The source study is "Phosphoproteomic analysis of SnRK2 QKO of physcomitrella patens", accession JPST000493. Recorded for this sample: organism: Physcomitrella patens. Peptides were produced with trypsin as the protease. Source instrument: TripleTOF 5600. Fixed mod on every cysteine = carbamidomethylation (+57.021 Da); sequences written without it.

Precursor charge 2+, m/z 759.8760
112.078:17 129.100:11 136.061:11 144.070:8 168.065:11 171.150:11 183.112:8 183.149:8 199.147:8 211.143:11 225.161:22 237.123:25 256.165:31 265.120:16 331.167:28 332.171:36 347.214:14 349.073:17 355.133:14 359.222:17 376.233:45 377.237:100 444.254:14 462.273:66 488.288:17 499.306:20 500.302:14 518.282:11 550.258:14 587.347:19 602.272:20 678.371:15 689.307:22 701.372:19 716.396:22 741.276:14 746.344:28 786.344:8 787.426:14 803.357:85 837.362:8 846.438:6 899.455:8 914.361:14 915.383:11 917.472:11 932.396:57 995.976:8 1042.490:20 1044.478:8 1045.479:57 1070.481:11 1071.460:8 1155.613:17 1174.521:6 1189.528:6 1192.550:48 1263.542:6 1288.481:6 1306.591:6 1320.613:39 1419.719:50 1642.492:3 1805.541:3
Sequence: VVGAFLEGGSPDENK (99%)
Modified residues: none
Intensity explained: 37%
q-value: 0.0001
Neutral mass: 1517.737 Da
Peaks accounted for:
* 602.27 = y5
* 689.31 = y6
* 746.34 = y7
* 803.36 = y8
* 932.40 = y9
* 1045.48 = y10
* 1192.55 = y11
* 1320.61 = y13
* 199.15 = b2
* 256.17 = b3
* 587.35 = b6
* 716.40 = b7
* 917.47 = b10
* 915.38 = y9-NH3
* 1174.52 = y11-H2O
* 899.46 = b10-H2O
* 171.15 = a2